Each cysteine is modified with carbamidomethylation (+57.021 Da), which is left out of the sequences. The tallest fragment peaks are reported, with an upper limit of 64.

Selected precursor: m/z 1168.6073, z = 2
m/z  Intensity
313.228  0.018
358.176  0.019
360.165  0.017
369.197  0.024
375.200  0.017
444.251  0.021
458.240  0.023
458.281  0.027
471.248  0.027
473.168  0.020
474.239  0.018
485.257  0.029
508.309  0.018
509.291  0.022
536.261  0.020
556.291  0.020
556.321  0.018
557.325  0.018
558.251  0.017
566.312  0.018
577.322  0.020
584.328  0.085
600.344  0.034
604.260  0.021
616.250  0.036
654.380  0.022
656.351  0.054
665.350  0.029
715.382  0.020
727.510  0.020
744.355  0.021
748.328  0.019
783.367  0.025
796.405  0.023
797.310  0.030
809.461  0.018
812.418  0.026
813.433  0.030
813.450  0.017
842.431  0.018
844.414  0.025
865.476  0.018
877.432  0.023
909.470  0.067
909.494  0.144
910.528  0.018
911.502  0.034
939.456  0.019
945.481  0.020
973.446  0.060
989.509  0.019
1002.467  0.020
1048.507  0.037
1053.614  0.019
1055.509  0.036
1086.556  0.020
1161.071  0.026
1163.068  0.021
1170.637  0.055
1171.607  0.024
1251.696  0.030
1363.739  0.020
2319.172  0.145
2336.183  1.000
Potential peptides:
* LIEEVEEMLNNLPGVTSVHGR (90%)
PTMs: none
Elemental formula: C100H166N28O34S
Monoisotopic mass: 2335.1842 Da
Precursor error: +6.8 ppm
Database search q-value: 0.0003
Measured neutral mass: 2335.200 Da
Fragment assignments:
y(3) 369.20
y(6) 656.35
y(9) 909.49
y(13) 1363.74
y(15) 2+ 812.42
y(19) 2+ 1055.51
b(4) 485.26
b(5) 584.33
b(8) 973.45
b(9) 1086.56
b(5)-H2O 566.31
p 2336.18

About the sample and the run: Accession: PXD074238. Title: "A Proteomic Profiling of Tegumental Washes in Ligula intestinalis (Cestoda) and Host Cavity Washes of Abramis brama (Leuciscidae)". Sample details: extract: PBS wash with protease inhibitors. Proteins were cut into peptides with trypsin. Spectra from timsTOF Pro.